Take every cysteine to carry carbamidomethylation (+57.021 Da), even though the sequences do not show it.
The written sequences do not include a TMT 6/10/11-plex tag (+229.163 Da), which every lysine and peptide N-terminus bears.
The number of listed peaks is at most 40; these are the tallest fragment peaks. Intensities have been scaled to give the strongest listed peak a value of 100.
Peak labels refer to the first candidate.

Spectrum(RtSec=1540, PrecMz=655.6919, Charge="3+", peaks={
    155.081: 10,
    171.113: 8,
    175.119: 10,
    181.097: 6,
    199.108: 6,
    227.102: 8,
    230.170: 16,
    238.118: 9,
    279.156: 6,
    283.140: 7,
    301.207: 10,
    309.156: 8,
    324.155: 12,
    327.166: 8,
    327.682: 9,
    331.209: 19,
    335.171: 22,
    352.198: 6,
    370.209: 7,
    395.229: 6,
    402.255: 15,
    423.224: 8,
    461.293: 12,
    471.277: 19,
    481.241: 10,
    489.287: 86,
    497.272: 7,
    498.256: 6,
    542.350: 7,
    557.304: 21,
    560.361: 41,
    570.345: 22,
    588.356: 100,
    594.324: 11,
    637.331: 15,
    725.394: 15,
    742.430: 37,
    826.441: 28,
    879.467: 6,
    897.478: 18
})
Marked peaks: 175.119 = y1+ +R; 331.209 = y3+ +VG; 557.304 = y5+ +PE; 279.156 = y5++; 327.682 = y6++ +P; 725.394 = y7+ +A; 826.441 = y8+ +T; 897.478 = y9+ +A; 301.207 = b1+ +A; 402.255 = b2+ +T; 489.287 = b3+ +S; 588.356 = b4+ +V; 742.430 = b6+ +PG; 637.331 = y6-NH3+; 879.467 = y9-H2O+; 471.277 = b3-H2O+; 570.345 = b4-H2O+; 461.293 = a3+; 560.361 = a4+; 155.081 = int(PG); 171.113 = int(PT-CO); 181.097 = int(PT-H2O); 199.108 = int(PT); 227.102 = int(PE); 309.156 = int(PTQ-H2O); 324.155 = int(PPE); 327.166 = int(PTQ); 423.224 = int(PPEV); 481.241 = int(PGPTQ); 230.170 = intact tag
Peptide call: ATSVPGPTQATAPPEVGR - 99%
PTMs: only the fixed ones
Calculated monoisotopic mass: 1964.0530 Da
Backbone bonds with an ion: 12 of 17
Protein: Protein bassoon (Bsn, O88778)
Protein positions: 281-298
Protein's organism: Rattus norvegicus
Neutral mass: 1964.054 Da
Order taken from the database: P5-G6, P7-Q9, P14-E15, V16-G17

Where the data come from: The sample analysed here came from Rattus norvegicus. Experimental condition: material: whole brain. Digestion of the proteins employed trypsin. Fragmentation was carried out by HCD, with Orbitrap Fusion as the instrument.